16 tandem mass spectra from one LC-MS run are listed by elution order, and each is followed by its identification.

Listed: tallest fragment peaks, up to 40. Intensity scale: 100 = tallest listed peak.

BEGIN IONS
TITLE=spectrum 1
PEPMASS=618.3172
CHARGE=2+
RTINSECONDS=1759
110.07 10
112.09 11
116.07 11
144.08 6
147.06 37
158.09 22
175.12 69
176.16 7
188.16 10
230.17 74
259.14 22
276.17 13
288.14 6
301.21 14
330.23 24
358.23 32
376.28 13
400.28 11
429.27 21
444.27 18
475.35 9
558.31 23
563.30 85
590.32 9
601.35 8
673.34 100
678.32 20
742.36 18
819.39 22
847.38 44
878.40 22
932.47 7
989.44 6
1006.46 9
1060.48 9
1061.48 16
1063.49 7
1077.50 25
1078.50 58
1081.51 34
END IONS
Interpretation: [+229.1629]-QAEDC[+71.0371]ITR
Probability: 90%
Protein: Glutathione S-transferase LANCL1 (LANCL1, O43813); Neutral mass: 1234.620 Da
Annotated peaks:
| m/z | ion |
|---|---|
| 112.09 | imm. R-NH3 |
| 158.09 | y1-NH3 |
| 175.12 | y1 |
| 230.17 | intact tag |
| 259.14 | y2-NH3 |
| 276.17 | y2 |
| 288.14 | int C[+71.0371]I |
| 330.23 | a1 |
| 358.23 | b1 |
| 429.27 | b2 |
| 558.31 | b3 |
| 563.30 | y4 |
| 673.34 | b4 |
| 678.32 | y5 |
| 819.39 | a5 |
| 847.38 | b5 |
| 878.40 | y7 |

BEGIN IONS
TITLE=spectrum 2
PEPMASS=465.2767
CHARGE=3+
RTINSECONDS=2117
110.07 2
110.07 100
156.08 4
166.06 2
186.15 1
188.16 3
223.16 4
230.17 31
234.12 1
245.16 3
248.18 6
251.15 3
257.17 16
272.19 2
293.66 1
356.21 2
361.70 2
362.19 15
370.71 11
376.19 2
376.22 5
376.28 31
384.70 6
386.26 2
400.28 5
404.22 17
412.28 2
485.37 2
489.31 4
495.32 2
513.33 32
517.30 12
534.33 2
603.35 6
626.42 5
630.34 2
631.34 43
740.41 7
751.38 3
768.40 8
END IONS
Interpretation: [+229.1629]-C[+71.0371]INHLHK[+229.1629]
Probability: 90%
Protein: Scaffold attachment factor B1 (SAFB, Q15424); Neutral mass: 1392.808 Da
Annotated peaks:
| m/z | ion |
|---|---|
| 110.07 | imm. H |
| 223.16 | int HL-CO |
| 230.17 | intact tag |
| 251.15 | int HL |
| 257.17 | y2++ |
| 376.19 | b4-NH3++ |
| 376.22 | a1 |
| 376.28 | y1 |
| 384.70 | b4++ |
| 404.22 | b1 |
| 489.31 | a2 |
| 495.32 | y2-H2O |
| 513.33 | y2 |
| 517.30 | b2 |
| 603.35 | a3 |
| 626.42 | y3 |
| 631.34 | b3 |
| 740.41 | a4 |
| 751.38 | b4-NH3 |
| 768.40 | b4 |

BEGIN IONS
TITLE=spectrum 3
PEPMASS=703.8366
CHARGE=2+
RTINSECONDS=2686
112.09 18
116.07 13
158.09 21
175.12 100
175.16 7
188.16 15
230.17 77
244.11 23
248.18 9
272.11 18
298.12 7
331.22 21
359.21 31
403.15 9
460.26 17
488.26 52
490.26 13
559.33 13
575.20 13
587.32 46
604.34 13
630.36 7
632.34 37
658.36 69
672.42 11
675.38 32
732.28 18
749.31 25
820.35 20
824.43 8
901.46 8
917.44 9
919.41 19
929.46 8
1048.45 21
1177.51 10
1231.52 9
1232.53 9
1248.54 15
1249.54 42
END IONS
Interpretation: [+229.1629]-EEVAPC[+71.0371]MGDR
Probability: 90%
Protein: Sperm-associated antigen 5 (SPAG5, Q96R06); Neutral mass: 1405.659 Da
Annotated peaks:
| m/z | ion |
|---|---|
| 112.09 | imm. R-NH3 |
| 158.09 | y1-NH3 |
| 175.12 | y1 |
| 230.17 | intact tag |
| 244.11 | int PC[+71.0371]-CO |
| 272.11 | int PC[+71.0371] |
| 331.22 | a1 |
| 359.21 | b1 |
| 403.15 | int PC[+71.0371]M |
| 460.26 | a2 |
| 488.26 | b2 |
| 559.33 | a3 |
| 575.20 | int PC[+71.0371]MGD |
| 587.32 | b3 |
| 630.36 | a4 |
| 658.36 | b4 |
| 732.28 | y6-NH3 |
| 749.31 | y6 |
| 820.35 | y7 |
| 901.46 | a6 |
| 919.41 | y8 |
| 929.46 | b6 |
| 1048.45 | y9 |

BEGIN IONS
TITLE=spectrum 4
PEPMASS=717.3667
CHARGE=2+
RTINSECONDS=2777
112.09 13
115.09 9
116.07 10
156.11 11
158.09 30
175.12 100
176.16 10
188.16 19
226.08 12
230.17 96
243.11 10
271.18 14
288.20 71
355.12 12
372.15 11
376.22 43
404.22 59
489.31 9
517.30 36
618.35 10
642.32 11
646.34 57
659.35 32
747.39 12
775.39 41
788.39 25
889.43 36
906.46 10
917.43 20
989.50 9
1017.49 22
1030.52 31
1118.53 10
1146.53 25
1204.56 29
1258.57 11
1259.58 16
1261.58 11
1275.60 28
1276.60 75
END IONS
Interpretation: [+229.1629]-C[+71.0371]LEENQELR
Probability: 90%
Protein: NF-kappa-B essential modulator (IKBKG, Q9Y6K9); Neutral mass: 1432.719 Da
Annotated peaks:
| m/z | ion |
|---|---|
| 112.09 | imm. R-NH3 |
| 158.09 | y1-NH3 |
| 175.12 | y1 |
| 230.17 | intact tag |
| 243.11 | int NQ |
| 271.18 | y2-NH3 |
| 288.20 | y2 |
| 372.15 | int ENQ |
| 376.22 | a1 |
| 404.22 | b1 |
| 489.31 | a2 |
| 517.30 | b2 |
| 618.35 | a3 |
| 642.32 | y5-NH3 |
| 646.34 | b3 |
| 659.35 | y5 |
| 747.39 | a4 |
| 775.39 | b4 |
| 788.39 | y6 |
| 889.43 | b5 |
| 917.43 | y7 |
| 989.50 | a6 |
| 1017.49 | b6 |
| 1030.52 | y8 |
| 1118.53 | a7 |
| 1146.53 | b7 |

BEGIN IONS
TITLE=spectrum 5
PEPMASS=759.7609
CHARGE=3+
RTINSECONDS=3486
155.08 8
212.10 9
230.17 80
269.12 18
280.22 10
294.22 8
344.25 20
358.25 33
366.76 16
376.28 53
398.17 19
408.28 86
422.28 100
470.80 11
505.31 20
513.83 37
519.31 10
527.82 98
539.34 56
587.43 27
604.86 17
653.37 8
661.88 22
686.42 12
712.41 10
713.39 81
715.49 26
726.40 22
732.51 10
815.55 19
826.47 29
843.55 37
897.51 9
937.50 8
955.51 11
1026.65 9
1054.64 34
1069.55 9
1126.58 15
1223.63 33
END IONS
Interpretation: [+229.1629]-K[+229.1629]QQPNPGNELC[+71.0371]YK[+229.1629]
Probability: 90%
Protein: Tubulin--tyrosine ligase-like protein 12 (TTLL12, Q14166); Neutral mass: 2276.261 Da
Annotated peaks:
| m/z | ion |
|---|---|
| 155.08 | int PG |
| 212.10 | int PN |
| 230.17 | intact tag |
| 269.12 | int NPG |
| 294.22 | b1++ |
| 358.25 | b2++ |
| 376.28 | y1 |
| 398.17 | int PGNE |
| 422.28 | b3++ |
| 470.80 | b4++ |
| 519.31 | b5-NH3++ |
| 527.82 | b5++ |
| 539.34 | y2 |
| 587.43 | b1 |
| 604.86 | b7++ |
| 653.37 | b8-NH3++ |
| 661.88 | b8++ |
| 713.39 | y3 |
| 715.49 | b2 |
| 726.40 | b9++ |
| 815.55 | a3 |
| 826.47 | y4 |
| 843.55 | b3 |
| 937.50 | y5-H2O |
| 955.51 | y5 |
| 1026.65 | a5 |
| 1054.64 | b5 |
| 1069.55 | y6 |
| 1126.58 | y7 |
| 1223.63 | y8 |

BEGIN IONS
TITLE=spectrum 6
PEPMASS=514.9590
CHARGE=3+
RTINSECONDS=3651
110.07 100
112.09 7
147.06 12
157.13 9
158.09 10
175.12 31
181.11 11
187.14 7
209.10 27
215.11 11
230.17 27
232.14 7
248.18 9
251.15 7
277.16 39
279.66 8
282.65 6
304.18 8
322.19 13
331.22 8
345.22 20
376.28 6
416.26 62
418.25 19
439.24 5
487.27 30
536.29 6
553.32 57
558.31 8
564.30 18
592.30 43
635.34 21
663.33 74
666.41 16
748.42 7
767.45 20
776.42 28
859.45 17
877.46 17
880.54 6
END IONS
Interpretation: [+229.1629]-TSC[+71.0371]ALTIHAIGR
Probability: 90%
Protein: Proteasome adapter and scaffold protein ECM29 (ECPAS, Q5VYK3); Neutral mass: 1541.855 Da
Annotated peaks:
| m/z | ion |
|---|---|
| 110.07 | imm. H |
| 112.09 | imm. R-NH3 |
| 158.09 | y1-NH3 |
| 175.12 | y1 |
| 181.11 | int HA-CO |
| 209.10 | int HA |
| 215.11 | y2-NH3 |
| 230.17 | intact tag |
| 232.14 | y2 |
| 251.15 | int IH |
| 277.16 | y5++ |
| 322.19 | int IHA |
| 331.22 | b1 |
| 345.22 | y3 |
| 416.26 | y4 |
| 418.25 | b2 |
| 553.32 | y5 |
| 564.30 | b8++ |
| 592.30 | b3 |
| 635.34 | a4 |
| 663.33 | b4 |
| 666.41 | y6 |
| 748.42 | a5 |
| 767.45 | y7 |
| 776.42 | b5 |
| 859.45 | b6-H2O |
| 877.46 | b6 |
| 880.54 | y8 |

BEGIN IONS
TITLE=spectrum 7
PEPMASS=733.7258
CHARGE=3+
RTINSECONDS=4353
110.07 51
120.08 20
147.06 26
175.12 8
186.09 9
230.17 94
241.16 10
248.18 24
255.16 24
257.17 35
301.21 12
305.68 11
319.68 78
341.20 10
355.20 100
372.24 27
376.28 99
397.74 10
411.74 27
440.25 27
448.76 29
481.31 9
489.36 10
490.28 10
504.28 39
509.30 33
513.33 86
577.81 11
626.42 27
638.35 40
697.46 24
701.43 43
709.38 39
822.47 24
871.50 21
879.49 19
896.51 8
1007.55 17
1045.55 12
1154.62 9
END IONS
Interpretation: [+229.1629]-AAHEALGQFC[+71.0371]C[+71.0371]ALHK[+229.1629]
Probability: 90%
Protein: Importin-4 (IPO4, Q8TEX9); Neutral mass: 2198.156 Da
Annotated peaks:
| m/z | ion |
|---|---|
| 110.07 | imm. H |
| 120.08 | imm. F |
| 186.09 | int GQ |
| 230.17 | intact tag |
| 255.16 | b3++ |
| 257.17 | y2++ |
| 301.21 | b1 |
| 319.68 | b4++ |
| 355.20 | b5++ |
| 372.24 | b2 |
| 376.28 | y1 |
| 411.74 | b6++ |
| 440.25 | b7++ |
| 481.31 | a3 |
| 504.28 | b8++ |
| 509.30 | b3 |
| 513.33 | y2 |
| 577.81 | b9++ |
| 626.42 | y3 |
| 638.35 | b4 |
| 697.46 | y4 |
| 709.38 | b5 |
| 822.47 | b6 |
| 871.50 | y5 |
| 879.49 | b7 |
| 1007.55 | b8 |
| 1045.55 | y6 |
| 1154.62 | b9 |

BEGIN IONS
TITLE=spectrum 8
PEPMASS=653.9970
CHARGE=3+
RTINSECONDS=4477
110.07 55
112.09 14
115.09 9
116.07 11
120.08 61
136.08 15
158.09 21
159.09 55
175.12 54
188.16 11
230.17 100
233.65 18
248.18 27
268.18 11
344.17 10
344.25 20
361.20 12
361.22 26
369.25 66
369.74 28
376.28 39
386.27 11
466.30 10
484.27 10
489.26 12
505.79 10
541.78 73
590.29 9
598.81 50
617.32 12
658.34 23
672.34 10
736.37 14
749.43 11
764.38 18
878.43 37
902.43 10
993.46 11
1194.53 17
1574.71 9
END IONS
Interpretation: (+229.16)-RPPWSNDNFQQWR
Probability: 99%
Theoretical neutral mass: 1958.9703 Da; Mass error: -0.6 ppm; Protein: NFX1-type zinc finger-containing protein 1 (ZNFX1, Q9P2E3); Neutral mass: 1958.969 Da
Annotated peaks:
| m/z | ion |
|---|---|
| 112.09 | imm. R-NH3 |
| 120.08 | imm. F |
| 158.09 | y1-NH3 |
| 159.09 | imm. W |
| 175.12 | y1 |
| 230.17 | intact tag |
| 233.65 | b2-NH3++ |
| 344.17 | y2-NH3 |
| 361.20 | y2 |
| 386.27 | b1 |
| 466.30 | b2-NH3 |
| 484.27 | b6++ |
| 489.26 | y3 |
| 541.78 | b7++ |
| 590.29 | b8-NH3++ |
| 598.81 | b8++ |
| 617.32 | y4 |
| 672.34 | b9++ |
| 736.37 | b10++ |
| 749.43 | b4-NH3 |
| 764.38 | y5 |
| 878.43 | y6 |
| 993.46 | y7 |
| 1194.53 | y9 |
| 1574.71 | y12 |

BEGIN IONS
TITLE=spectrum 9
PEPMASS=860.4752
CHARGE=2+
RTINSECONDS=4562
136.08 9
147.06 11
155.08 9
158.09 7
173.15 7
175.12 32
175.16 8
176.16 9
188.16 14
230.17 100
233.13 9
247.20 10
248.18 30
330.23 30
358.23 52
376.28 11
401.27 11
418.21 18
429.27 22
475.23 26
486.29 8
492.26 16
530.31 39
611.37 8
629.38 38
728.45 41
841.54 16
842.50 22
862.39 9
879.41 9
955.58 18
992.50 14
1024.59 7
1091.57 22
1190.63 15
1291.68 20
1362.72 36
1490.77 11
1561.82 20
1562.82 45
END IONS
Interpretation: [+229.1629]-QATVVLNC[+71.0371]VGPYR
Probability: 90%
Protein: Saccharopine dehydrogenase-like oxidoreductase (SCCPDH, Q8NBX0); Neutral mass: 1718.936 Da
Annotated peaks:
| m/z | ion |
|---|---|
| 136.08 | imm. Y |
| 155.08 | int GP |
| 158.09 | y1-NH3 |
| 175.12 | y1 |
| 230.17 | intact tag |
| 330.23 | a1 |
| 358.23 | b1 |
| 401.27 | a2 |
| 418.21 | y3-NH3 |
| 429.27 | b2 |
| 475.23 | y4-NH3 |
| 492.26 | y4 |
| 530.31 | b3 |
| 611.37 | b4-H2O |
| 629.38 | b4 |
| 728.45 | b5 |
| 841.54 | b6 |
| 862.39 | y7-NH3 |
| 879.41 | y7 |
| 955.58 | b7 |
| 992.50 | y8 |
| 1091.57 | y9 |
| 1190.63 | y10 |
| 1291.68 | y11 |
| 1362.72 | y12 |

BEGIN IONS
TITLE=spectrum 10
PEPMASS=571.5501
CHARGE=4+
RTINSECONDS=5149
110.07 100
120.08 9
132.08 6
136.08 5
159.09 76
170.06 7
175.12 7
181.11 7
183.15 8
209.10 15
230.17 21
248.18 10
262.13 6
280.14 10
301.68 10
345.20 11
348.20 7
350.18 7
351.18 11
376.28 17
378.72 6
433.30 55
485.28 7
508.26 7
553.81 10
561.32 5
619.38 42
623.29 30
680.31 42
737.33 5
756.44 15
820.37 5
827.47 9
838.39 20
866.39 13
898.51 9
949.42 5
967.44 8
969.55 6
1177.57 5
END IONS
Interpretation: (+229.16)-DYDGWTPLHAAAHWGK(+229.16)
Probability: 99%
Theoretical neutral mass: 2282.1638 Da; Mass error: +3.3 ppm; Protein: Protein phosphatase 1 regulatory subunit 12A (PPP1R12A, O14974); Neutral mass: 2282.171 Da
Annotated peaks:
| m/z | ion |
|---|---|
| 110.07 | imm. H |
| 136.08 | imm. Y |
| 159.09 | imm. W |
| 181.11 | int HA-CO |
| 209.10 | int HA |
| 230.17 | intact tag |
| 280.14 | int HAA |
| 301.68 | y3-NH3++ |
| 345.20 | b1 |
| 348.20 | int PLH |
| 351.18 | int HAAA |
| 376.28 | y1 |
| 378.72 | y4++ |
| 433.30 | y2 |
| 485.28 | y7++ |
| 508.26 | b2 |
| 553.81 | y8++ |
| 561.32 | int PLHAAA |
| 619.38 | y3 |
| 623.29 | b3 |
| 680.31 | b4 |
| 756.44 | y4 |
| 827.47 | y5 |
| 838.39 | a5 |
| 866.39 | b5 |
| 898.51 | y6 |
| 949.42 | b6-H2O |
| 967.44 | b6 |
| 969.55 | y7 |
| 1177.57 | b8 |

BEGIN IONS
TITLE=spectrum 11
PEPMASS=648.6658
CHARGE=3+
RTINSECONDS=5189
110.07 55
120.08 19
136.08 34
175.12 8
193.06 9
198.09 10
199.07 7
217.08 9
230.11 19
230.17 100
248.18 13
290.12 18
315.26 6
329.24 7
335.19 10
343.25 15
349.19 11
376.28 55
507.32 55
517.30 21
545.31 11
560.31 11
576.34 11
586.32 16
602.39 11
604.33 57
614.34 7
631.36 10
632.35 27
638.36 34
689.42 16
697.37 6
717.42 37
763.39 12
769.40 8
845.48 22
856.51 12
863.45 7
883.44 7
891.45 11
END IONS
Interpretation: [+229.1629]-LC[+71.0371]SIQSENMMMK[+229.1629]
Probability: 90%
Protein: GRIP and coiled-coil domain-containing protein 2 (GCC2, Q8IWJ2); Neutral mass: 1942.976 Da
Annotated peaks:
| m/z | ion |
|---|---|
| 199.07 | int SE-H2O |
| 217.08 | int SE |
| 230.17 | intact tag |
| 315.26 | a1 |
| 343.25 | b1 |
| 376.28 | y1 |
| 507.32 | y2 |
| 517.30 | b2 |
| 576.34 | a3 |
| 586.32 | b3-H2O |
| 604.33 | b3 |
| 638.36 | y3 |
| 689.42 | a4 |
| 717.42 | b4 |
| 769.40 | y4 |
| 845.48 | b5 |
| 883.44 | y5 |

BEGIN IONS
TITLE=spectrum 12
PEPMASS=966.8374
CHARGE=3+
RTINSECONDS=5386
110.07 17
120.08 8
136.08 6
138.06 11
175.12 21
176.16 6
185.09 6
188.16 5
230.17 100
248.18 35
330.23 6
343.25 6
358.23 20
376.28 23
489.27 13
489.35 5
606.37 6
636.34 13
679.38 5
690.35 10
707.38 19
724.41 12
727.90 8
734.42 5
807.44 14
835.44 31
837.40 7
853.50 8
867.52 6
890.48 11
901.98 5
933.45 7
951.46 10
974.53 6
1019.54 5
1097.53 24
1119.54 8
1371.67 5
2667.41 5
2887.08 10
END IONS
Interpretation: [+229.1629]-QGSSTSSSPAPVEK[+229.1629]PYFPIC[+71.0371]MR
Probability: 90%
Protein: Protein MON2 homolog (MON2, Q7Z3U7); Neutral mass: 2897.490 Da
Annotated peaks:
| m/z | ion |
|---|---|
| 120.08 | imm. F |
| 136.08 | imm. Y |
| 175.12 | y1 |
| 230.17 | intact tag |
| 330.23 | a1 |
| 358.23 | b1 |
| 690.35 | b5 |
| 727.90 | y9++ |
| 837.40 | y6 |
| 890.48 | y12++ |
| 933.45 | b8-H2O |
| 951.46 | b8 |
| 974.53 | y14++ |
| 1097.53 | y8 |
| 1119.54 | b10 |

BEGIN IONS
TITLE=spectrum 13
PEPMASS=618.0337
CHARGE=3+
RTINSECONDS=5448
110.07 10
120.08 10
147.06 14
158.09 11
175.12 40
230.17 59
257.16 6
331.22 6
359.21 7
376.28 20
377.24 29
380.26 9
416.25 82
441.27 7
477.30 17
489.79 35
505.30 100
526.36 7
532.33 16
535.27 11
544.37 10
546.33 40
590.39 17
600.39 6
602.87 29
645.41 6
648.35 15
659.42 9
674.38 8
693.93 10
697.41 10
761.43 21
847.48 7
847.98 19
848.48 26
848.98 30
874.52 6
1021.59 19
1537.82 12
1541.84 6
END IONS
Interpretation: [+229.1629]-EK[+229.1629]DFIILSC[+71.0371]VR
Probability: 90%
Protein: Regulator of nonsense transcripts 1 (UPF1, Q92900); Neutral mass: 1851.079 Da
Annotated peaks:
| m/z | ion |
|---|---|
| 120.08 | imm. F |
| 158.09 | y1-NH3 |
| 175.12 | y1 |
| 230.17 | intact tag |
| 257.16 | y2-NH3 |
| 331.22 | a1 |
| 359.21 | b1 |
| 416.25 | b3++ |
| 489.79 | b4++ |
| 535.27 | y4 |
| 546.33 | b5++ |
| 602.87 | b6++ |
| 648.35 | y5 |
| 659.42 | b7++ |
| 693.93 | b8-H2O++ |
| 761.43 | y6 |
| 874.52 | y7 |
| 1021.59 | y8 |

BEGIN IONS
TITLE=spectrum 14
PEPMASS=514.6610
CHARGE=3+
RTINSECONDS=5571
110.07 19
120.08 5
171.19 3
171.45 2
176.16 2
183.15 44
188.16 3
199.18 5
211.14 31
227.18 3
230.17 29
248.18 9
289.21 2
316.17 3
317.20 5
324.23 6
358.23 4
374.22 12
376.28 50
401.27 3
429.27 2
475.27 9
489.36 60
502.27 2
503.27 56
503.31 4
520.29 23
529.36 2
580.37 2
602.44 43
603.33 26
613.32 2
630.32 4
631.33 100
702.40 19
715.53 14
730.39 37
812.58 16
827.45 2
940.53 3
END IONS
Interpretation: (+229.16)-SGEQVPLLLK(+229.16)
Probability: 99%
Theoretical neutral mass: 1540.9594 Da; Mass error: +1.1 ppm; Protein: Vacuolar protein sorting-associated protein 16 homolog (VPS16, Q9H269); Neutral mass: 1540.961 Da
Annotated peaks:
| m/z | ion |
|---|---|
| 183.15 | int PL-CO |
| 199.18 | int LL-CO |
| 211.14 | int PL |
| 227.18 | int LL |
| 230.17 | intact tag |
| 289.21 | a1 |
| 317.20 | b1 |
| 324.23 | int PLL |
| 374.22 | b2 |
| 376.28 | y1 |
| 475.27 | a3 |
| 489.36 | y2 |
| 503.27 | b3 |
| 602.44 | y3 |
| 603.33 | a4 |
| 613.32 | b4-H2O |
| 631.33 | b4 |
| 702.40 | a5 |
| 715.53 | y4 |
| 730.39 | b5 |
| 812.58 | y5 |
| 827.45 | b6 |
| 940.53 | b7 |

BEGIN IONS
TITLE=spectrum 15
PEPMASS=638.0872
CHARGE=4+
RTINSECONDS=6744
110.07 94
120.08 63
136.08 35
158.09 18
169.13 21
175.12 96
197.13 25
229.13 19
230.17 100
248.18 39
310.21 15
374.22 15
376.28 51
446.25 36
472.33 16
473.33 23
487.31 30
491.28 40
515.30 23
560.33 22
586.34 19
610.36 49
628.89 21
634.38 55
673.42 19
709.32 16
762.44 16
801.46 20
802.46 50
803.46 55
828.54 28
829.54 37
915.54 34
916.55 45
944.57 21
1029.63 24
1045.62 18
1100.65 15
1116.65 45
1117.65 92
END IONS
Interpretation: (+229.16)-GSLFPMAAPVLVIEADHHMER
Probability: 90%
Theoretical neutral mass: 2548.3133 Da; Mass error: +2.5 ppm; Protein: Thymidine kinase 2, mitochondrial (TK2, O00142); Neutral mass: 2548.320 Da
Annotated peaks:
| m/z | ion |
|---|---|
| 110.07 | imm. H |
| 120.08 | imm. F |
| 158.09 | y1-NH3 |
| 175.12 | y1 |
| 230.17 | intact tag |
| 310.21 | int PVL |
| 374.22 | b2 |
| 487.31 | b3 |
| 634.38 | b4 |
| 709.32 | y5 |

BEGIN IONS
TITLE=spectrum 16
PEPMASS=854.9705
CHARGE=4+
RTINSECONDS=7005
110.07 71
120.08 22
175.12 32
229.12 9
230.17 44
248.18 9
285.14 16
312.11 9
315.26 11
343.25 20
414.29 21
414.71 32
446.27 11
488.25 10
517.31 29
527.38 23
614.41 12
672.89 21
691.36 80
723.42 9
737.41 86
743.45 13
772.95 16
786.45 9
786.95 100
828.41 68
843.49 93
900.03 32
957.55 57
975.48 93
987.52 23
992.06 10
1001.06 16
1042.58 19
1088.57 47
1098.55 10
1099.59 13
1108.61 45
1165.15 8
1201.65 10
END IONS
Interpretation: [+229.1629]-LALSEEDK[+229.1629]EVIIDSTNIIFHC[+71.0371]AATVR
Probability: 90%
Protein: Fatty acyl-CoA reductase 1 (FAR1, Q8WVX9); Neutral mass: 3415.853 Da
Annotated peaks:
| m/z | ion |
|---|---|
| 110.07 | imm. H |
| 120.08 | imm. F |
| 175.12 | y1 |
| 229.12 | int EV |
| 230.17 | intact tag |
| 285.14 | int FH |
| 312.11 | int HC[+71.0371] |
| 315.26 | a1 |
| 343.25 | b1 |
| 414.29 | b2 |
| 414.71 | y7++ |
| 446.27 | y4 |
| 488.25 | y8++ |
| 517.31 | y5 |
| 527.38 | b3 |
| 614.41 | b4 |
| 672.89 | b8++ |
| 691.36 | y6 |
| 737.41 | b9++ |
| 743.45 | b5 |
| 786.95 | b10++ |
| 828.41 | y7 |
| 843.49 | b11++ |
| 900.03 | b12++ |
| 957.55 | b13++ |
| 975.48 | y8 |
| 987.52 | b7 |
| 992.06 | b14-H2O++ |
| 1001.06 | b14++ |
| 1042.58 | b15-H2O++ |
| 1088.57 | y9 |
| 1099.59 | b16-H2O++ |
| 1108.61 | b16++ |
| 1165.15 | b17++ |
| 1201.65 | y10 |

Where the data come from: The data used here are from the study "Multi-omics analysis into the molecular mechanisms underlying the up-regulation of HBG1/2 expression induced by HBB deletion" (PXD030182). Sample organism: Homo sapiens. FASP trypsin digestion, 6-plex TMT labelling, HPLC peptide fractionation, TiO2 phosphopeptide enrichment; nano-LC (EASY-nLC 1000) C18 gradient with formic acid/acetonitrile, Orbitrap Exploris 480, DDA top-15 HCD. Sample conditions: strain: HUDEP2; material: cells; mixed conditions: wild type and HBB knockout. Enzymatic digestion was performed using trypsin. Tandem mass spectra were obtained by HCD.